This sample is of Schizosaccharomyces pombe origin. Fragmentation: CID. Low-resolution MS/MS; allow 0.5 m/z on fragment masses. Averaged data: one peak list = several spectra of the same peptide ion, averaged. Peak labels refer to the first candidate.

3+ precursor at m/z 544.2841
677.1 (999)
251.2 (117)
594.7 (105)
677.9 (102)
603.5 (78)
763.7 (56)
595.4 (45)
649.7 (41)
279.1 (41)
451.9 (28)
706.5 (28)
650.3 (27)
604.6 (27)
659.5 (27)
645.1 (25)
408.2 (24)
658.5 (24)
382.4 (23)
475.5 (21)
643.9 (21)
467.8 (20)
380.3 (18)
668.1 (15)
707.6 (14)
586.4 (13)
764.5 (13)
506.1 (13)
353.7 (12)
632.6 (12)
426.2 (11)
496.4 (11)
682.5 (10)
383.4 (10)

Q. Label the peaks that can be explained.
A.
706.5 → y6
763.7 → y7 +G
382.4 → y7(2+)
475.5 → y8(2+) +W
603.5 → y10(2+) +QQ
677.1 → y11(2+) +F
279.1 → b2 +DY
408.2 → b3-H2O
251.2 → a2
594.7 → y10-H2O(2+) or y10-NH3(2+)
707.6 → y6 M+1

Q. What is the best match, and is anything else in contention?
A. DYFQQWGPLLHVK
P(correct): 99%
Not ruled out: nothing close

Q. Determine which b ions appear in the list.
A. b2.

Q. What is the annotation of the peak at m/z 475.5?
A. m/z 475.5 is labelled y8(2+), which refers to the last 8 residues (WGPLLHVK), charge 2+.

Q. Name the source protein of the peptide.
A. Multicopy suppressor of sporulation protein msa1 (msa1, Q10277), residues 101 to 113.